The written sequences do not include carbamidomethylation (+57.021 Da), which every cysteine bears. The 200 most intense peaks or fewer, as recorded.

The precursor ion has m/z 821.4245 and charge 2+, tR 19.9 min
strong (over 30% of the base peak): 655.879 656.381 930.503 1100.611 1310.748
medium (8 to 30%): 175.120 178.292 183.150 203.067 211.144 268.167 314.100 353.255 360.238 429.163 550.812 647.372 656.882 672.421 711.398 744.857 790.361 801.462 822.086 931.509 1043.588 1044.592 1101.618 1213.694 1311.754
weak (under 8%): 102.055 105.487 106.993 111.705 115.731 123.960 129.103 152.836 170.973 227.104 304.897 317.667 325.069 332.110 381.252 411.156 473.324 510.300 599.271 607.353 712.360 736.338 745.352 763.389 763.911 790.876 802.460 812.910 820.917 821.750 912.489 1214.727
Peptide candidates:
1. DSEPLGIEEAQIGKR [secure]
PTMs: none; Elemental formula: C69H116N20O26; Mass error: -1.5 ppm; Matched intensity: 83%; Backbone bonds with an ion: 12 of 14; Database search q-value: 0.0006; From protein: DNA-directed RNA polymerase I subunit RPA1 (POLR1A, O95602); Residues: 239-253; Protein's organism: Homo sapiens; Precursor neutral mass: 1640.834 Da; Stretches of unproven order: A10-Q11, G13-K14
Annotated peaks:
655.879 y12²⁺
930.503 y8
1100.611 y10
656.381 y12²⁺ isotope
1310.748 y12
1101.618 y10 isotope
1043.588 y9
183.150 internal PL-CO
1311.754 y12 isotope
931.509 y8 isotope
801.462 y7
672.421 y6
1213.694 y11
314.100 b3-H2O
360.238 y3
656.882 y12²⁺ 2nd isotope
268.167 internal PLG
550.812 y10²⁺
175.120 y1
1044.592 y9 isotope
429.163 b4
211.144 internal PL
647.372 y12-NH3²⁺
711.398 y13-H2O²⁺
203.067 b2
802.460 y7 isotope
812.910 prec-NH3²⁺
102.055 immonium E
607.353 y11²⁺
332.110 b3
912.489 y8-H2O
599.271 b6
712.360 b7
411.156 b4-H2O
227.104 internal EP
763.911 y14²⁺
381.252 internal PLGI
473.324 y4

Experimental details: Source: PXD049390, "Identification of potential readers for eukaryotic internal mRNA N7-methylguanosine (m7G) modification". The analysed material came from Homo sapiens. Experimental condition: strain: HepG2; material: cell lysate; extract: biotinylated RNA probe streptavidin pull-down; fraction: gel band 02. The proteins were cleaved with trypsin. The experiment used Orbitrap Fusion Lumos as its mass spectrometer.